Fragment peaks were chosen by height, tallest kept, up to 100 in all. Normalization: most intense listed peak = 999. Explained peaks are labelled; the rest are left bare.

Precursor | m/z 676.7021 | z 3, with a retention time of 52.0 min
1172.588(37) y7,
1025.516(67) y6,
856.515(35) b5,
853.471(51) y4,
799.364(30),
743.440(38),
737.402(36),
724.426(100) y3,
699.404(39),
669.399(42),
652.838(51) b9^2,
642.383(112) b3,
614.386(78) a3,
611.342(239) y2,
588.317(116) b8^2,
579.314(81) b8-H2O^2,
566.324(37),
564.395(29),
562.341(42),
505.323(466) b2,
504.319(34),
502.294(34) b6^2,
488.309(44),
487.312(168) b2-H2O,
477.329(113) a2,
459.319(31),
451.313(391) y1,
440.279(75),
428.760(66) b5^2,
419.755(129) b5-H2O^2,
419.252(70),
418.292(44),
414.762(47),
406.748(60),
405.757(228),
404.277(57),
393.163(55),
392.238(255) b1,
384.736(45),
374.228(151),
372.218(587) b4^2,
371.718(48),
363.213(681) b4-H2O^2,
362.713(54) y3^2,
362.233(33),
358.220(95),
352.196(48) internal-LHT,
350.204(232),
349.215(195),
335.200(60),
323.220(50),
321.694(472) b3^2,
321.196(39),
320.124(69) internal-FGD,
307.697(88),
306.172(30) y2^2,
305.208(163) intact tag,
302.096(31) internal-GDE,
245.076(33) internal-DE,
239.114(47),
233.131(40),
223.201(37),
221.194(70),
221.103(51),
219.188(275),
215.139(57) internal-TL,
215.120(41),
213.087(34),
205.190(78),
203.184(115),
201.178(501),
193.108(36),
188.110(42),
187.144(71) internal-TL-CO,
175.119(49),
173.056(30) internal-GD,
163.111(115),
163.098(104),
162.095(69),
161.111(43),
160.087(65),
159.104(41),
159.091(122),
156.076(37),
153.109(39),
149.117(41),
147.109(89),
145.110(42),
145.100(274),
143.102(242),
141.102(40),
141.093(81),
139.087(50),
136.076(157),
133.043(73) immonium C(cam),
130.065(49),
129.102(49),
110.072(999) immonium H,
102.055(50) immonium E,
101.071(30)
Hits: {"[iTRAQ8plex]-SLHTLFGDELC[Carbamidomethyl]K[iTRAQ8plex]": 0.99}
Chemical formula: C76[13C]14H146N22[15N]2O26S; Calculated monoisotopic mass: 2027.0971 Da; Mass error: -6.2 ppm; Bond coverage: 10 of 11; Protein's organism: Bos taurus; Precursor neutral mass: 2027.084 Da; Order not fixed by the main ion series: G7-D8

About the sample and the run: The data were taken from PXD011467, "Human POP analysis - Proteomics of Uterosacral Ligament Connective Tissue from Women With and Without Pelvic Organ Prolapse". Sample organism: Homo sapiens. Experimental condition: material: uterosacral ligament connective tissue. The sample was digested using trypsin. Data were collected on Q Exactive.